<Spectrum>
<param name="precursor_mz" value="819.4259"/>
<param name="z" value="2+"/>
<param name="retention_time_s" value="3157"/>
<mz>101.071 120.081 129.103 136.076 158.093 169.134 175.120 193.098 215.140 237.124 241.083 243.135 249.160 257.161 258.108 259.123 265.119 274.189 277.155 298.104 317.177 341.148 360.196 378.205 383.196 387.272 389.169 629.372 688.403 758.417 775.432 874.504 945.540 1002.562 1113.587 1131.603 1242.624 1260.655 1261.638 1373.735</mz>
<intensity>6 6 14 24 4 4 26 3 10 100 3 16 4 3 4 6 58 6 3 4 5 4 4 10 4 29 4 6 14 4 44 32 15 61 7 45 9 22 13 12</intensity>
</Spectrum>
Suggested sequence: TYLEEGAVSSVDIVR
Certainty: 99%
Also possible: none
Molecular formula: C71H116N18O26
Calculated monoisotopic mass: 1636.8308 Da
Error: +3.9 ppm
Explained intensity: 88%
Bond coverage: 11 of 14
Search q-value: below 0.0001
Protein: Glutamyl-tRNA(Gln) amidotransferase subunit A (gatA, A0AA87TEE6)
Observed mass: 1636.837 Da
Residues whose order the peaks leave open: T1-Y2, S10-D12
Peak assignments:
  175.120 y1
  274.189 y2
  387.272 y3
  688.403 y6
  775.432 y7
  874.504 y8
  945.540 y9
  1002.562 y10
  1131.603 y11
  1260.655 y12
  1373.735 y13
  265.119 b2
  378.205 b3
  158.093 y1-NH3
  257.161 y2-NH3
  758.417 y7-NH3
  1113.587 y11-H2O
  1242.624 y12-H2O
  360.196 b3-H2O
  237.124 a2
  215.140 internal-LE-CO
  243.135 internal-LE
  249.160 internal-YL-CO
  258.108 internal-EGA
  277.155 internal-YL
  389.169 internal-SSVD
  136.076 immonium Y

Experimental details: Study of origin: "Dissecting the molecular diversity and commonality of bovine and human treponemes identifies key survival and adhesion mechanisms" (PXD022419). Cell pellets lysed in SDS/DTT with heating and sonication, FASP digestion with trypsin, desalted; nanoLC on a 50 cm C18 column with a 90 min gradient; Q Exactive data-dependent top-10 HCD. Conditions of this sample: material: cell pellet. Proteins were proteolysed with trypsin. Instrument used: Q Exactive.